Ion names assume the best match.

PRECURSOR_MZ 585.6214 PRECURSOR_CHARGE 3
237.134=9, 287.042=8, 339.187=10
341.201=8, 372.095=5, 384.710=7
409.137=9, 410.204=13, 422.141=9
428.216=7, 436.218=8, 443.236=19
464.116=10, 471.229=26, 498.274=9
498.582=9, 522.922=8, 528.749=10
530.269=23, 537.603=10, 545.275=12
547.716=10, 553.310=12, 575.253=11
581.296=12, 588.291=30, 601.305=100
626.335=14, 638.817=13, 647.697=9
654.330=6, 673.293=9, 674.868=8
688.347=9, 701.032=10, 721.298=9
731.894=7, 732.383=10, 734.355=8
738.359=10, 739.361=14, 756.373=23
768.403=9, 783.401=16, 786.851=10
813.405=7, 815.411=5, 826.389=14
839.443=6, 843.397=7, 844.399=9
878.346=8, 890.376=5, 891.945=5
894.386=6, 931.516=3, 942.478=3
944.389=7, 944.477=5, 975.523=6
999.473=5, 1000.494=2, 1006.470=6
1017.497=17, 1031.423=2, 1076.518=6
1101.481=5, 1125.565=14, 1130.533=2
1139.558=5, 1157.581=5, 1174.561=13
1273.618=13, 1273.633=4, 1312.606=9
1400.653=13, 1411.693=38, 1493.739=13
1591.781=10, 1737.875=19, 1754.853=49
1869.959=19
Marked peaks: 443.236 [y4], 530.269 [y5 +S], 601.305 [y6 +A], 738.359 [y7 +H], 1174.561 [y11], 1273.633 [y12 +V], 756.373 [y14^2 +TH], 537.603 [y15^3 +V], 581.296 [b6], 783.401 [b8 +TT], 1017.497 [b10 +FS], 528.749 [y10-17^2], 1493.739 [y14-18], 553.310 [a6], 1754.853 [p]
Proposed peptide: GSVTHVTTFSHASPGNR
Chance of being right: 0.99
Mods: none | Elemental formula: C74H115N25O25 | Precursor error: -4.1 ppm | Bond coverage: 9 of 16 | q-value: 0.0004 | Neutral mass: 1753.842 Da | Specificity: one end was not made by the enzyme

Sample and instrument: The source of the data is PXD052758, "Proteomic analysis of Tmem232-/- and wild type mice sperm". Organism(s): Mus musculus. Conditions of this sample: material: sperm from caudal epididymis; time: 8 weeks old; multiplexed genotypes: Tmem232 knockout and wild type. Protease: trypsin. The mass spectrometer used for acquisition was timsTOF Pro. Note that fragments of known charge are reported as if singly charged.